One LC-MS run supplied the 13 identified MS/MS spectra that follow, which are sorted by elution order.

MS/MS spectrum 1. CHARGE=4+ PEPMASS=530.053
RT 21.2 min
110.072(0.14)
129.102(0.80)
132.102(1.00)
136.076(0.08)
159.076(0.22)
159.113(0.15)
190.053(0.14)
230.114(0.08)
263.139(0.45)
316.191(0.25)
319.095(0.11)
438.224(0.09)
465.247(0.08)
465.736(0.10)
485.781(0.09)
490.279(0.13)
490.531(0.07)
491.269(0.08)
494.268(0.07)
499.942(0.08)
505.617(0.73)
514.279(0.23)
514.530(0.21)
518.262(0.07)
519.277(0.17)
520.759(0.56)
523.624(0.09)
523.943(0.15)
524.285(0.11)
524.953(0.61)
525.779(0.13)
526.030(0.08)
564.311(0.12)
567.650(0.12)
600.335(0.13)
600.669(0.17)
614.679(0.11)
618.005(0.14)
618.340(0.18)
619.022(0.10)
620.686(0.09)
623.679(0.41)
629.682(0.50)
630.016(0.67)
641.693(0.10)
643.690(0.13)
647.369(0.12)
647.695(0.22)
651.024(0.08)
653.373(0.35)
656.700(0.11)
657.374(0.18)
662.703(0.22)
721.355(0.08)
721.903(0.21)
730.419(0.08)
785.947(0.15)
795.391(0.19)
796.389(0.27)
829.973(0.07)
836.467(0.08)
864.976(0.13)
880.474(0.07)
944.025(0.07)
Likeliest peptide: KDQQEGKKGKTTIKTGASVL
Match confidence: 90%
Other candidates: none
Share of listed intensity explained: 28% | Bonds covered: 8 of 19 | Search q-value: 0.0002 | Organism: Homo sapiens
Peaks accounted for:
132.102  y1
230.114  internal-TGA
564.311  b10 2+
600.669  b17 3+
629.682  b18 3+
630.016  b18 3+ M+1
662.703  b19 3+
721.903  b13 2+
785.947  b14 2+
796.389  b7-H2O
836.467  b15 2+
864.976  b16 2+
944.025  b18 2+

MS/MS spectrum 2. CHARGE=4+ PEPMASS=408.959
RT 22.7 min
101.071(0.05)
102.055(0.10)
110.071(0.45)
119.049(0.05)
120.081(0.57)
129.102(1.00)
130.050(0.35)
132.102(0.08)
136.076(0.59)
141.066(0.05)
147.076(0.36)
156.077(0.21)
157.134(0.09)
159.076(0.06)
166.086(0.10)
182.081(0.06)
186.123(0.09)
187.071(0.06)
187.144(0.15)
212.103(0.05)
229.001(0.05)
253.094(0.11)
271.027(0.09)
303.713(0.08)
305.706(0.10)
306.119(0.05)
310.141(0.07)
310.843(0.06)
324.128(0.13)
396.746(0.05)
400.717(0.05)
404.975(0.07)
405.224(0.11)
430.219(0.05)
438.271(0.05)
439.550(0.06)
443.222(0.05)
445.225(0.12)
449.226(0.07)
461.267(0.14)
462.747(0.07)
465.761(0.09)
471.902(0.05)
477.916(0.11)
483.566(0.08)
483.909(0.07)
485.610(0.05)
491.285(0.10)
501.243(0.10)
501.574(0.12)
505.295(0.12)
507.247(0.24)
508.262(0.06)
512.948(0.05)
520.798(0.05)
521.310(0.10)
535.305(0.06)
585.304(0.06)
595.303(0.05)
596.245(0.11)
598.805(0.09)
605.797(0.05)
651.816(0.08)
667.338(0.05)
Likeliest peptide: LADHANSPNKKFYQ
Match confidence: 99%
Other candidates: none
Share of listed intensity explained: 42% | Bonds covered: 8 of 13 | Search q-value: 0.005 | Organism: Homo sapiens
Peaks accounted for:
101.071  immonium Q
110.071  immonium H
120.081  immonium F
130.050  y1-NH3
136.076  immonium Y
147.076  y1
157.134  a2
310.141  y2
324.128  internal-ADH
445.225  y11 3+
462.747  y7 2+
483.566  y12 3+
507.247  y13 3+
585.304  y4
598.805  y10 2+
667.338  y11 2+

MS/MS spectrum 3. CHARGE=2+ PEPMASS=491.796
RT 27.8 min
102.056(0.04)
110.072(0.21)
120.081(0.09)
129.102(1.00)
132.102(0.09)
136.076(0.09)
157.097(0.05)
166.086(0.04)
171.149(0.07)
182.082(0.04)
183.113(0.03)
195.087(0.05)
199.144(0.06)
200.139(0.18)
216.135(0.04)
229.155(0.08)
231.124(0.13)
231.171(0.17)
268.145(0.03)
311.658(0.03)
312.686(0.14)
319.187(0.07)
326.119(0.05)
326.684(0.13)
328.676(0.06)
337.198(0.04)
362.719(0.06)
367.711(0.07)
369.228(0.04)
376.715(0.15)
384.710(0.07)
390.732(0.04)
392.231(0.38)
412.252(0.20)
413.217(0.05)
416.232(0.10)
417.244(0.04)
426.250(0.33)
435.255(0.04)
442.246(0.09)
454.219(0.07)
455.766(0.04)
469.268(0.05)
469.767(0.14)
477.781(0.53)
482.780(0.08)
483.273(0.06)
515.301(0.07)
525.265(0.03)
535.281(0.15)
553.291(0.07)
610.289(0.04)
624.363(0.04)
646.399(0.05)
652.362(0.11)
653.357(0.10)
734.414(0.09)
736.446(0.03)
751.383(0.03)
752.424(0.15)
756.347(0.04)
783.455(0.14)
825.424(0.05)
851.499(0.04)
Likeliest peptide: AKHGMKVVL
Match confidence: 99%
Other candidates: none
Share of listed intensity explained: 36% | Bonds covered: 6 of 8 | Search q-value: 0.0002 | Organism: Homo sapiens
Peaks accounted for:
110.072  immonium H
132.102  y1
183.113  b2-NH3
200.139  b2
231.171  y2
319.187  b3-H2O
337.198  b3
367.711  b7-H2O 2+
376.715  b7 2+
392.231  y7 2+
416.232  internal-GMKV
417.244  b8-H2O 2+
426.250  b8 2+
525.265  b5
646.399  y6
653.357  b6
734.414  b7-H2O
752.424  b7
783.455  y7
851.499  b8

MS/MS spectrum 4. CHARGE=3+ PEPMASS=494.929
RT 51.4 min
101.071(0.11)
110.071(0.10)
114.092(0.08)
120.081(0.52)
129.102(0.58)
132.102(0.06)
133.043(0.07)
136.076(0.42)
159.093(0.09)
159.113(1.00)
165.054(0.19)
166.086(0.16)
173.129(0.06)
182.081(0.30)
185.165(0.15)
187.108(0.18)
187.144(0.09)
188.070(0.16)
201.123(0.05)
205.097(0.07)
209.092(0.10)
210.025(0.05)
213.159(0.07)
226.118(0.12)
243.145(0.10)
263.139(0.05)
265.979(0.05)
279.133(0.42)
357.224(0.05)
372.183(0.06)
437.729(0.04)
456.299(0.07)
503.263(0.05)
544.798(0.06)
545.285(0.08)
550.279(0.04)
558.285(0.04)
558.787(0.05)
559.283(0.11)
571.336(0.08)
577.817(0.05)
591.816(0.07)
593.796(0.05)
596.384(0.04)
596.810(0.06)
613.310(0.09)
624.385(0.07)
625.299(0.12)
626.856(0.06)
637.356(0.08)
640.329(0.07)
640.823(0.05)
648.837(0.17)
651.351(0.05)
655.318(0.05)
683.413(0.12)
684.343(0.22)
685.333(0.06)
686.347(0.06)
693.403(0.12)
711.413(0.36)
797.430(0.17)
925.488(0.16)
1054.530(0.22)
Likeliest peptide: SVNKEQLARAGFY
Match confidence: 99%
Other candidates: none
Share of listed intensity explained: 46% | Bonds covered: 9 of 12 | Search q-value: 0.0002
Peaks accounted for:
101.071  immonium Q
120.081  immonium F
136.076  immonium Y
159.113  a2
182.081  y1
187.108  b2
205.097  internal-GF
243.145  internal-NK
558.285  b5
577.817  b11 2+
591.816  y10 2+
613.310  y5
640.329  y11-NH3 2+
648.837  y11 2+
651.351  b12 2+
684.343  y6
686.347  b6
797.430  y7
925.488  y8
1054.530  y9

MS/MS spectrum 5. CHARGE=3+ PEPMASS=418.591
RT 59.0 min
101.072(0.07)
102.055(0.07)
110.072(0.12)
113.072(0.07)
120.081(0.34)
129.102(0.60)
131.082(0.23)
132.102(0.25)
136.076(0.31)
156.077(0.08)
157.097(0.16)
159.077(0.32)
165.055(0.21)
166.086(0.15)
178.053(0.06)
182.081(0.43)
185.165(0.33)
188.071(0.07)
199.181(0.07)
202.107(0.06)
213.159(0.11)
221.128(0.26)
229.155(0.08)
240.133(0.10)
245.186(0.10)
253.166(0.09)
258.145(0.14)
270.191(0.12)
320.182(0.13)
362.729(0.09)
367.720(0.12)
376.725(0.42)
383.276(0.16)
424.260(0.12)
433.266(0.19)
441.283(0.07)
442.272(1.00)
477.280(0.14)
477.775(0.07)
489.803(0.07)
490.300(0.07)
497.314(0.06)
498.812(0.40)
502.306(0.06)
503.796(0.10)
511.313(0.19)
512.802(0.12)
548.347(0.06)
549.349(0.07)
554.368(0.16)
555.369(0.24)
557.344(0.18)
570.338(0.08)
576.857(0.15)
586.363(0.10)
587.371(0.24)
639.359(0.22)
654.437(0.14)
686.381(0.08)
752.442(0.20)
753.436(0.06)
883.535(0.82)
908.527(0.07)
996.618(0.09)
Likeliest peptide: TGVLPERQKLL
Match confidence: 99%
Other candidates: none
Share of listed intensity explained: 40% | Bonds covered: 6 of 10 | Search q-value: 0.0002 | Organism: Homo sapiens
Peaks accounted for:
101.072  immonium Q
102.055  immonium E
131.082  a2
132.102  y1
159.077  b2
240.133  b3-H2O
245.186  y2
258.145  b3
433.266  y7-H2O 2+
442.272  y7 2+
489.803  y8-H2O 2+
490.300  y8-NH3 2+
498.812  y8 2+
548.347  y9 2+
576.857  y10 2+
639.359  internal-PERQK
752.442  internal-PERQKL
883.535  y7
996.618  y8

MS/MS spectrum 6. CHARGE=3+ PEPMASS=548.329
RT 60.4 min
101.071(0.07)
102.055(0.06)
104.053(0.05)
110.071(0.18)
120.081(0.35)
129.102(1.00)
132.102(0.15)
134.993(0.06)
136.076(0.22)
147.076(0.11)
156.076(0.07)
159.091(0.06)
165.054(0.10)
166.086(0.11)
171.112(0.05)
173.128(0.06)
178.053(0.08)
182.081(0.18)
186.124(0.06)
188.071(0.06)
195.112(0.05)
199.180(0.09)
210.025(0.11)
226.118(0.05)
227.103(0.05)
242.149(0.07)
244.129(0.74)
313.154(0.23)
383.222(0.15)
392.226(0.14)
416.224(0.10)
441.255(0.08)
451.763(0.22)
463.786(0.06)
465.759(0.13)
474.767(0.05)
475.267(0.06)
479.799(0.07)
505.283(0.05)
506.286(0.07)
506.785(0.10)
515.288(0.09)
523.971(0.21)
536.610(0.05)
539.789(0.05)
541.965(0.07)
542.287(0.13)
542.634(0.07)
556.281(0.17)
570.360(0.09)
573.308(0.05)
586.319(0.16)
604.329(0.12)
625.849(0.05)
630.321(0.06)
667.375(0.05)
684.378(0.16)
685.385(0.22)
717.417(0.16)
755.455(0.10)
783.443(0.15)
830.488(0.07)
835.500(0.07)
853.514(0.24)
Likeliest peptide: TGKEVAVKIIDKTQL
Match confidence: 90%
Other candidates: none
Share of listed intensity explained: 15% | Bonds covered: 6 of 14 | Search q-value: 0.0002 | Organism: Homo sapiens
Peaks accounted for:
101.071  immonium Q
102.055  immonium E
132.102  y1
242.149  y2-H2O
463.786  b9 2+
479.799  y8 2+
586.319  b6
604.329  y5
667.375  b7-H2O
685.385  b7
717.417  y6
830.488  y7

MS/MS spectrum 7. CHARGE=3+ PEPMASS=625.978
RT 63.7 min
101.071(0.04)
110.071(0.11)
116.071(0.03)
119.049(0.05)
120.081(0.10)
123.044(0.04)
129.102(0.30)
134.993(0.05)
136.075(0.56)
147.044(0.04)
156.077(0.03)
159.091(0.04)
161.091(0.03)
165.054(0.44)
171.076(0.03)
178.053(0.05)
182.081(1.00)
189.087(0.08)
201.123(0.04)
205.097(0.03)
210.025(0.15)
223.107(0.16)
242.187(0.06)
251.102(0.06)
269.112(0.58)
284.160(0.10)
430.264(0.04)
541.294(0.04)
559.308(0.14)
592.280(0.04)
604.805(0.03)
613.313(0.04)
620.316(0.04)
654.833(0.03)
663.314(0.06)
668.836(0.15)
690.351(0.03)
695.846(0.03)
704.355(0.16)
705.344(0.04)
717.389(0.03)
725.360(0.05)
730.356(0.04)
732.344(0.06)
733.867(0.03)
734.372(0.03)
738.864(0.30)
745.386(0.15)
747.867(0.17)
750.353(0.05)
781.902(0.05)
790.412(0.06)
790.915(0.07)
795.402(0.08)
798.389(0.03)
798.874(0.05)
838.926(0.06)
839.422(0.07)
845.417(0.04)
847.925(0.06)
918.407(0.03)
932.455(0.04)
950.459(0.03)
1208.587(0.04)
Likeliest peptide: STLKEWPQTHQASISY
Match confidence: 99%
Other candidates: none
Share of listed intensity explained: 64% | Bonds covered: 10 of 15 | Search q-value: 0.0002 | Organism: Homo sapiens
Peaks accounted for:
101.071  immonium Q
110.071  immonium H
136.075  immonium Y
159.091  immonium W
161.091  a2
171.076  b2-H2O
182.081  y1
189.087  b2
201.123  internal-SI
242.187  internal-LK
251.102  y2-H2O
269.112  y2
284.160  b3-H2O
430.264  b4
541.294  b5-H2O
559.308  b5
592.280  internal-PQTHQ
604.805  b10 2+
668.836  b11 2+
695.846  b12-NH3 2+
704.355  b12 2+
717.389  a6
738.864  b13-H2O 2+
745.386  b6
747.867  b13 2+
795.402  b14-H2O 2+
838.926  b15-H2O 2+
839.422  b15-H2O 2+ M+1
847.925  b15 2+

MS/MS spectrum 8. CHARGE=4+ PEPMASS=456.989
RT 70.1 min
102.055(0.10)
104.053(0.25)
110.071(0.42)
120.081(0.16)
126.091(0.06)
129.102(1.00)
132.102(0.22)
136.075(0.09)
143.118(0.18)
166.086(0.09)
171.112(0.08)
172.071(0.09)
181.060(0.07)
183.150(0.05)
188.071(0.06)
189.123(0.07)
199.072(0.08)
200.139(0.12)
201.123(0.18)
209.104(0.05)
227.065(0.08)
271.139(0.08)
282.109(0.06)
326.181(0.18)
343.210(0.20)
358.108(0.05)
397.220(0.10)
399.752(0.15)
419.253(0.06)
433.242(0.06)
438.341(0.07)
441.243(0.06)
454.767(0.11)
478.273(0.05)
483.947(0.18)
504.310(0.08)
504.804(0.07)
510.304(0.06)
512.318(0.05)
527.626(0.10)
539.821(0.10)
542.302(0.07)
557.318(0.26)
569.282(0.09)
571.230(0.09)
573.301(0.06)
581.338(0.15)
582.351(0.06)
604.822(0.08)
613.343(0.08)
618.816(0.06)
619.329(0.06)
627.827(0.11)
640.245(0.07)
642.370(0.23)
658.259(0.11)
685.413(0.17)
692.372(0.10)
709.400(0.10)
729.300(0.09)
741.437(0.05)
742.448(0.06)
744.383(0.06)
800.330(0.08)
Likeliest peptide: EDMGRSAAVAKQALAHGL
Match confidence: 99%
Other candidates: none
Share of listed intensity explained: 38% | Bonds covered: 13 of 17 | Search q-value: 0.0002 | Organism: Homo sapiens
Peaks accounted for:
102.055  a1
104.053  immonium M
110.071  immonium H
132.102  y1
171.112  y2-H2O
189.123  y2
227.065  b2-H2O
326.181  y3
358.108  b3-H2O
397.220  y4
419.253  y8 2+
454.767  y9 2+
483.947  y15 3+
504.310  y10 2+
510.304  y5
527.626  y16 3+
539.821  y11 2+
571.230  b5-H2O
581.338  y6
658.259  b6-H2O
692.372  y7-NH3
709.400  y7
729.300  b7-H2O
800.330  b8-H2O

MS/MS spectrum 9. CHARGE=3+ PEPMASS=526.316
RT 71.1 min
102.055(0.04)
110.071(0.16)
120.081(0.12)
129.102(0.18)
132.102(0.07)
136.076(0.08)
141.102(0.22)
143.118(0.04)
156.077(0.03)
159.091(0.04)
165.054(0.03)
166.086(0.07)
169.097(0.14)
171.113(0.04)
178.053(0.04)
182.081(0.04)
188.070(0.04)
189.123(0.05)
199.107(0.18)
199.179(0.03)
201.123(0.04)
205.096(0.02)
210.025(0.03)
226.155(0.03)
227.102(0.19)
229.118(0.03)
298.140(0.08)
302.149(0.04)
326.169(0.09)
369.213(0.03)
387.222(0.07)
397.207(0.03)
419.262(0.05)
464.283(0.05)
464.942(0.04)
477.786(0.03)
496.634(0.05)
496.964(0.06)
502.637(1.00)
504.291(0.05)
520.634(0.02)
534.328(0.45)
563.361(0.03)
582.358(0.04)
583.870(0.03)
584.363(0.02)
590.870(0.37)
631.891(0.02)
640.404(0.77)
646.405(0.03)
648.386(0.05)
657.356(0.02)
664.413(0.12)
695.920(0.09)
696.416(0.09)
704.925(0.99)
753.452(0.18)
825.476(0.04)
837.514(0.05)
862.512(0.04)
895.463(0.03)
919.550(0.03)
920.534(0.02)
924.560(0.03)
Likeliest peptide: APEVLPKPRMRGLL
Match confidence: 90%
Other candidates: none
Share of listed intensity explained: 73% | Bonds covered: 6 of 13 | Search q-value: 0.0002 | Organism: Homo sapiens
Peaks accounted for:
102.055  immonium E
132.102  y1
141.102  a2
143.118  internal-GL-CO
169.097  b2
171.113  internal-GL
199.107  internal-PE-CO
201.123  internal-EV-CO
226.155  internal-PK
227.102  internal-PE
229.118  internal-EV
298.140  b3
326.169  internal-PEV
369.213  a4
397.207  b4
502.637  y13 3+
534.328  y9 2+
582.358  y10-NH3 2+
590.870  y10 2+
631.891  y11-NH3 2+
640.404  y11 2+
695.920  y12-H2O 2+
696.416  y12-NH3 2+
704.925  y12 2+
753.452  y13 2+
825.476  y7-NH3

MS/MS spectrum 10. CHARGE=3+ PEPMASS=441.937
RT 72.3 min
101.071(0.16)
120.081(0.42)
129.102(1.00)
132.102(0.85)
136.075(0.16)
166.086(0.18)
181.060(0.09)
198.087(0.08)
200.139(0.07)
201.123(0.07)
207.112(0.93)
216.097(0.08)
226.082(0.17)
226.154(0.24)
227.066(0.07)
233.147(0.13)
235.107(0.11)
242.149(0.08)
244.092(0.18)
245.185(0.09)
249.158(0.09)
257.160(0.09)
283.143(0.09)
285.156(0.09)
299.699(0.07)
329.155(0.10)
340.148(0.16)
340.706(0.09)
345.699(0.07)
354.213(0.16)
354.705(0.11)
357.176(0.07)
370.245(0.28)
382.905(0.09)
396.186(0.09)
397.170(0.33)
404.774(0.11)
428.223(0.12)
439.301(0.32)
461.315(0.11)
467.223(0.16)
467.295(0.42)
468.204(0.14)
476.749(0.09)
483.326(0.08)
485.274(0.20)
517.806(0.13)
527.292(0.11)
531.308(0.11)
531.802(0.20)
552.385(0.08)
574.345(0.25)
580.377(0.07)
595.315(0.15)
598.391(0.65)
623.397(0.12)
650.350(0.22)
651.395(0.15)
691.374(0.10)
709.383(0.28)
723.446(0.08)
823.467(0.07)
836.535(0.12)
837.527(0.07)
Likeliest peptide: QDLGAKIPKGAIL
Match confidence: 99%
Other candidates: none
Share of listed intensity explained: 44% | Bonds covered: 6 of 12 | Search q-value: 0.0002 | Organism: Homo sapiens
Peaks accounted for:
101.071  a1
132.102  y1
216.097  a2
226.082  b2-H2O
227.066  b2-NH3
242.149  internal-LGA
244.092  b2
245.185  y2
257.160  internal-GAK
299.699  y6 2+
340.148  b3-NH3
354.213  internal-PKGA
354.705  b7-H2O 2+
357.176  b3
370.245  internal-LGAK
396.186  b4-H2O
397.170  b4-NH3
467.223  b5-H2O
467.295  internal-PKGAI
468.204  b5-NH3
531.308  b11-H2O 2+
531.802  b11-NH3 2+
595.315  b6-H2O
598.391  y6
709.383  b7-NH3
823.467  b8

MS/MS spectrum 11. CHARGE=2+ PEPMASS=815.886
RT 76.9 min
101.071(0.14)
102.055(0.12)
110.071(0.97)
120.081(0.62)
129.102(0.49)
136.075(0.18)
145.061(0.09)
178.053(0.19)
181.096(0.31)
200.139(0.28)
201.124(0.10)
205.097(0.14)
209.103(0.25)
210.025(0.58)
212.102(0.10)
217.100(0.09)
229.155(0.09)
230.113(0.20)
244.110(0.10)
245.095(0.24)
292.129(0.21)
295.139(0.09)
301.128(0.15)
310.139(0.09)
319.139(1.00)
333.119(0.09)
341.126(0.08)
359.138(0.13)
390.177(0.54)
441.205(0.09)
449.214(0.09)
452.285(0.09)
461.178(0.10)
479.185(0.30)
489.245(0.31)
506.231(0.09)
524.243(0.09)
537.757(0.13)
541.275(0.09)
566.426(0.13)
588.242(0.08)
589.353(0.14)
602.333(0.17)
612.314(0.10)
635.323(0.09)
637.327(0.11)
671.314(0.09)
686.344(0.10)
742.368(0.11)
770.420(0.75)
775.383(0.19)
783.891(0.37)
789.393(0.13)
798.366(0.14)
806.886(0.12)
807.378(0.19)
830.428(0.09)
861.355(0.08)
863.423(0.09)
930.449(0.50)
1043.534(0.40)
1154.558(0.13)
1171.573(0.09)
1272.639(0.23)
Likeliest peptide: M[+15.9949]PNTQLC[+57.0215]PALVAHY
Match confidence: 99%
Other candidates: none
Share of listed intensity explained: 61% | Bonds covered: 10 of 13 | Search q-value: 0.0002 | Organism: Homo sapiens
Peaks accounted for:
101.071  immonium Q
110.071  immonium H
136.075  immonium Y
181.096  b2-CH4SO
209.103  internal-AH
212.102  internal-PN
217.100  a2
230.113  internal-TQ
245.095  b2
295.139  b3-CH4SO
301.128  y2-H2O
319.139  y2
341.126  b3-H2O
359.138  b3
390.177  y3
441.205  internal-PNTQ
452.285  internal-PALVA
489.245  y4
524.243  b5-CH4SO
588.242  b5
602.333  y5
637.327  b6-CH4SO
742.368  y13 2+
770.420  y7
783.891  p-CH4SO 2+
806.886  p-H2O 2+
807.378  p-NH3 2+
861.355  b7
930.449  y8
1043.534  y9
1154.558  y10-NH3
1272.639  y11

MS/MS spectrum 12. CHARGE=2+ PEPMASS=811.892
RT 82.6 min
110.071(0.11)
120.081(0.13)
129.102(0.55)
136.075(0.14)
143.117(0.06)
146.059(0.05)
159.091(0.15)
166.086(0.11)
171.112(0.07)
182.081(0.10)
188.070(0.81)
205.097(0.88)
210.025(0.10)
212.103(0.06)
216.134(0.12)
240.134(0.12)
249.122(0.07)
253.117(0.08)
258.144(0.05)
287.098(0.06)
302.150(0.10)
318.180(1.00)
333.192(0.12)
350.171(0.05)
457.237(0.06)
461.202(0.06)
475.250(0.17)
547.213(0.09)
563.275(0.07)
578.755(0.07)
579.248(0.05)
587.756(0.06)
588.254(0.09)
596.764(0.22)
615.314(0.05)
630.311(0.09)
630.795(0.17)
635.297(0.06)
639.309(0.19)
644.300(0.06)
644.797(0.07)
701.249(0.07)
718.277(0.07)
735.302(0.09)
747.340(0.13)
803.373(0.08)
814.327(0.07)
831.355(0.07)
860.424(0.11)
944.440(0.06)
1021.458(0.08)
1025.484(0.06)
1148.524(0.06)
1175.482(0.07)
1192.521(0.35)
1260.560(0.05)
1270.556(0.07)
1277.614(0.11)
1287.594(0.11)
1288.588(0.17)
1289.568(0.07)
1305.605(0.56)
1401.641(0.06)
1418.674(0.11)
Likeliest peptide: SKASTPNGYDNGIIW
Match confidence: 90%
Other candidates: none
Share of listed intensity explained: 51% | Bonds covered: 6 of 14 | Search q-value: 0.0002 | Organism: Homo sapiens
Peaks accounted for:
136.075  immonium Y
143.117  internal-GI-CO
159.091  immonium W
171.112  internal-GI
205.097  y1
212.103  internal-PN
216.134  b2
287.098  internal-DNG
318.180  y2
457.237  b5-H2O
475.250  b5
547.213  internal-PNGYD
587.756  b12-H2O 2+
588.254  b12-NH3 2+
596.764  b12 2+
644.300  b13-H2O 2+
644.797  b13-NH3 2+
803.373  p-NH3 2+
1021.458  b10
1192.521  b12
1277.614  a13
1287.594  b13-H2O
1288.588  b13-NH3
1305.605  b13

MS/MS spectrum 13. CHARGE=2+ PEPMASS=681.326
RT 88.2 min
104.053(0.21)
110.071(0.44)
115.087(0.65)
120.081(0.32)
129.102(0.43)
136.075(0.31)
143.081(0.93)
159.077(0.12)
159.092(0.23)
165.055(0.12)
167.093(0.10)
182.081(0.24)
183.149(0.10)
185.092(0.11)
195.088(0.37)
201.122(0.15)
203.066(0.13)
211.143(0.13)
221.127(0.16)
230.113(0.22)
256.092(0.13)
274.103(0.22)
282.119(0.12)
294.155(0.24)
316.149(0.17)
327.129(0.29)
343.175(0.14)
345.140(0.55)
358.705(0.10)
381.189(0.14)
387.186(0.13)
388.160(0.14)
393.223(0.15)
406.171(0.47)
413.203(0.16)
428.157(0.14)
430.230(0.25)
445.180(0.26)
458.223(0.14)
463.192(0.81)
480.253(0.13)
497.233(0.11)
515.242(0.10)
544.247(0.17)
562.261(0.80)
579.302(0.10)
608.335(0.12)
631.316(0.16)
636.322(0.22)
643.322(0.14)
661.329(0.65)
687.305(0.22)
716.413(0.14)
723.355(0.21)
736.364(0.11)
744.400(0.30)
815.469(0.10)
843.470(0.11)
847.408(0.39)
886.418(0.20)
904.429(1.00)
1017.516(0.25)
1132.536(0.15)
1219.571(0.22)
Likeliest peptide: AASDLGWVVGHSY
Match confidence: 99%
Other candidates: none
Share of listed intensity explained: 75% | Bonds covered: 10 of 12 | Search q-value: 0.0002 | Organism: Homo sapiens
Peaks accounted for:
110.071  immonium H
115.087  a2
136.075  immonium Y
143.081  b2
159.077  internal-AS
159.092  immonium W
167.093  internal-GH-CO
182.081  y1
195.088  internal-GH
203.066  internal-SD
230.113  b3
256.092  internal-ASD-H2O
274.103  internal-ASD
282.119  internal-GHS
294.155  internal-VGH
316.149  internal-SDL
327.129  b4-H2O
343.175  internal-GWV
345.140  b4
381.189  internal-VGHS
387.186  internal-ASDL
388.160  y3-H2O
393.223  internal-VVGH
406.171  y3
430.230  a5
445.180  y4-H2O
458.223  b5
463.192  y4
497.233  b6-H2O
515.242  b6
544.247  y5-H2O
562.261  y5
643.322  y6-H2O
661.329  y6
847.408  y7
886.418  y8-H2O
904.429  y8
1017.516  y9
1132.536  y10
1219.571  y11

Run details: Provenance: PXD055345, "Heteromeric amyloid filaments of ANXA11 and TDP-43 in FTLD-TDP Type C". The sample under study is from Homo sapiens. The sample: material: prefrontal cortex, sarkosyl-insoluble filament extract; clinical group: FTLD-TDP type C; extract: sarkosyl-insoluble, chymotrypsin digest; fraction: 4. Protease: chymotrypsin. The fragmentation method was HCD, and the measurements were made on Q Exactive Plus.